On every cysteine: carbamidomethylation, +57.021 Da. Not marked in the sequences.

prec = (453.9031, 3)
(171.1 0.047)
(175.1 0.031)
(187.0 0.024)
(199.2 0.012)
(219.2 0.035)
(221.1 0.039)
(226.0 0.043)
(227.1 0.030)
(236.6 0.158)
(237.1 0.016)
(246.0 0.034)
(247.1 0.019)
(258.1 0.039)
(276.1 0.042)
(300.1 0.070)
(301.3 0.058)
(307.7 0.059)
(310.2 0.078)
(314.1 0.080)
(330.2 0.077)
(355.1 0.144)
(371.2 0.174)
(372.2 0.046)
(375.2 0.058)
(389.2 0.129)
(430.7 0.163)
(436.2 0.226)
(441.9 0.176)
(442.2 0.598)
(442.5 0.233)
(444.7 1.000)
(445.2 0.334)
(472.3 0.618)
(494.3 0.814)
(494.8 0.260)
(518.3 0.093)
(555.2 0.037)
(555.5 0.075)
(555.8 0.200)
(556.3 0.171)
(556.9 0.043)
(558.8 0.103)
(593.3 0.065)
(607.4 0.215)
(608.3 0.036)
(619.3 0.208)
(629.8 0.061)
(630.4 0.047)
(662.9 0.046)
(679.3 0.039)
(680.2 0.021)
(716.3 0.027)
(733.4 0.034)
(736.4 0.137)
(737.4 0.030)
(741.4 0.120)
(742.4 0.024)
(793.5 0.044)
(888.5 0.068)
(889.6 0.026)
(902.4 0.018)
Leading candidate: RGVQWNFPEAR
Match probability: 99%
Modified residues: none
Calculated monoisotopic mass: 1358.6844 Da
Mass error: +2.3 ppm
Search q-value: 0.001
Taxon: Acidithiobacillus caldus
Measured neutral mass: 1358.687 Da
Annotated peaks: y1 at 175.1; y4++ at 236.6; y2 at 246.0; y5++ at 310.2; b6++ at 371.2; y3 at 375.2; b7-NH3++ or b7-H2O++ at 436.2; b7++ at 444.7; y4 at 472.3; y5 at 619.3; y6 at 733.4; b6 at 741.4; b6 isotope at 742.4; b7 at 888.5; b7 isotope at 889.6

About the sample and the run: Sample from Acidithiobacillus caldus. For digestion, trypsin was used. The peptides were measured on LTQ Orbitrap Elite. Fragments were measured at unit resolution, so match them within 0.5 m/z.